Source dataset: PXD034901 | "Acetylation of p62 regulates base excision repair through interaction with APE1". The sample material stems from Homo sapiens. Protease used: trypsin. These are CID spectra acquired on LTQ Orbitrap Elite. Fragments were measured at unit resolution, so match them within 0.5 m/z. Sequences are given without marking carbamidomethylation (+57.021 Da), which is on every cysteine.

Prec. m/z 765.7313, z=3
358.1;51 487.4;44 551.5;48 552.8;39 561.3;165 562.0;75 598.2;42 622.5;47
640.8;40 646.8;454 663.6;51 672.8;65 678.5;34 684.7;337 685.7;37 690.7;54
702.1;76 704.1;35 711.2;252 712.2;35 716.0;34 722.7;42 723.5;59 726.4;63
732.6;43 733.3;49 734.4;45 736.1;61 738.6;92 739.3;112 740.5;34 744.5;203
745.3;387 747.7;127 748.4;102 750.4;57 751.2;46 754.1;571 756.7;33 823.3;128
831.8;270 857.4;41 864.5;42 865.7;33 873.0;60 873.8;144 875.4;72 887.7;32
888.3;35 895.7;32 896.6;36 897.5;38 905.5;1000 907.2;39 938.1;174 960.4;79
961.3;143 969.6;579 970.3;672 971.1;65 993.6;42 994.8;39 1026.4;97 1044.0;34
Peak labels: 622.5 y5, 864.5 y7 +EL, 993.6 y8 +E, 561.3 y9++ +K, 711.2 y12++ +EGL, 831.8 y14++ +QI, 969.6 y16++ +EM[Oxidation], 1026.4 y17++ +L, 684.7 y17+++, 358.1 b3 +[Formyl]-TDL, 875.4 b7, 873.0 b15++, 745.3 b6-NH3, 857.4 b7-H2O, 646.8 y11++ or y16+++
Rank 1: [Formyl]-TDLEM[Oxidation]QIEGLKEELAYLKK (prob. 0.85)
Modifications: formylation on the N-terminus and oxidation on M5
Monoisotopic mass: 2294.1716 Da
Precursor error: +0.2 ppm
Matched intensity: 36%
Cleavages seen: 9 of 18
Protein match: Keratin, type I cytoskeletal 19 (KRT19, P08727)
Taxon: Homo sapiens
Measured neutral mass: 2294.172 Da